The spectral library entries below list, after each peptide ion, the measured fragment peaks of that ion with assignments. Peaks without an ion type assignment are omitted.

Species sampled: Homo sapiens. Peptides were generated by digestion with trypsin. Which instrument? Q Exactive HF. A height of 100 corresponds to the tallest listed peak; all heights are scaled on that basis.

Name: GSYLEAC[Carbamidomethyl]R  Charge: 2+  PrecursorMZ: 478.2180
mz 112.0871 intensity 1 [imm R-NH3] / mz 117.0660 intensity 3 [a2] / mz 127.0503 intensity 1 [b2-H2O] / mz 133.0429 intensity 2 [imm C(cam)] / mz 136.0757 intensity 100 [imm Y] / mz 145.0606 intensity 3 [b2] /
mz 158.0926 intensity 3 [y1-NH3] / mz 175.1190 intensity 10 [y1] / mz 223.1079 intensity 4 [int. SY-CO] / mz 232.0752 intensity 2 [int. AC[Carbamidomethyl]] / mz 249.1597 intensity 10 [int. YL-CO] / mz 251.1025 intensity 3 [int. SY] /
mz 277.1548 intensity 3 [int. YL] / mz 290.1134 intensity 16 [b3-H2O] / mz 308.1237 intensity 4 [b3] / mz 318.1230 intensity 7 [y2-NH3] / mz 335.1491 intensity 4 [y2] / mz 389.1604 intensity 3 [y3-NH3] /
mz 406.1866 intensity 26 [y3] / mz 517.2180 intensity 5 [y4-H2O] / mz 535.2291 intensity 51 [y4] / mz 631.2886 intensity 1 [y5-NH3] / mz 648.3127 intensity 40 [y5] / mz 811.3760 intensity 8 [y6]
Conf.: 99%